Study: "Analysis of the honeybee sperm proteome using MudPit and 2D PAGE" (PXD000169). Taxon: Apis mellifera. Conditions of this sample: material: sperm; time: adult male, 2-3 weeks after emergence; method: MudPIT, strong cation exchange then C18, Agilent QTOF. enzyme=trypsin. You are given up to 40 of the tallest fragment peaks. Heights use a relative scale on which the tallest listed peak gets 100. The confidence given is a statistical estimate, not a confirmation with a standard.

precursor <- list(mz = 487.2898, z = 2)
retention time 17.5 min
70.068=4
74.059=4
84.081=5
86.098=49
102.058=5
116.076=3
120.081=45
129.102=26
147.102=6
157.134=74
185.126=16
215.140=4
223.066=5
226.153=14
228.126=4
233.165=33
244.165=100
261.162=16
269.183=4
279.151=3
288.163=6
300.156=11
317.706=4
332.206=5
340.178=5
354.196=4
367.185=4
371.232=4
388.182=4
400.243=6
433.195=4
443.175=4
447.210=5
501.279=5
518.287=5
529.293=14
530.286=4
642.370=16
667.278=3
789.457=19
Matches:
1) ALFLEGVPK | 0.99
Precursor error: +0.6 ppm; Matched intensity: 82%; Bonds covered: 5 of 8; Protein: ADP/ATP translocase (551337, A0A7M7TFH8); Location: 96-104; Residues whose order the peaks leave open: A1-L2, G6-V7, P8-K9
Assignments:
70.068 imm(P)
84.081 imm(K-NH3)
86.098 imm(L/I)
120.081 imm(F)
129.102 y1-H2O
157.134 a2
185.126 b2
226.153 y2-H2O
233.165 internal-LF-CO
244.165 y2
261.162 internal-LF
300.156 internal-LEG
332.206 b3
400.243 y4
529.293 y5
642.370 y6
789.457 y7